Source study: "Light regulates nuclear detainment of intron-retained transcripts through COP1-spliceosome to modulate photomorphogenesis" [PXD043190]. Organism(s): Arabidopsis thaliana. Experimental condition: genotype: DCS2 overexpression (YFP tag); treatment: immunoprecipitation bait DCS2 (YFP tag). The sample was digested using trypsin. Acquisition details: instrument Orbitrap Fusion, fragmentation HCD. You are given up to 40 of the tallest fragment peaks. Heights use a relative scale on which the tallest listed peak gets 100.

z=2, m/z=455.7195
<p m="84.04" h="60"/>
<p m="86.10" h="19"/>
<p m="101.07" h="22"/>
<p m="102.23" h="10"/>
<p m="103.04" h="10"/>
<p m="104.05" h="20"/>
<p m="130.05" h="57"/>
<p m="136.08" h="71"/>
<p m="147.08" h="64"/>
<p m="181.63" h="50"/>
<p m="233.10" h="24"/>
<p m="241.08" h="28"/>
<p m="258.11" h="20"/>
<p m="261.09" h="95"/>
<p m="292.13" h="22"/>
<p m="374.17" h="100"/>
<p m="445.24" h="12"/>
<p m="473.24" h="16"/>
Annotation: 147.08 is y1 +Q, 261.09 is b2 +ME, 374.17 is b3 +L, 473.24 is b4 +V, 130.05 is y1-NH3, 258.11 is y2-NH3, 233.10 is a2, 292.13 is int YQ, 84.04 is imm(E-H2O), 86.10 is imm(L/I), 101.07 is imm(Q), 104.05 is imm(M), 136.08 is imm(Y)
Proposed peptides:
1) MELVYQQ 95%
Modifications: none; Chemical formula: C40H63N9O13S; Monoisotopic mass: 909.4266 Da; Error: -2.4 ppm; Share of listed intensity explained: 84%; Bonds covered: 4 of 6; Neutral mass: 909.424 Da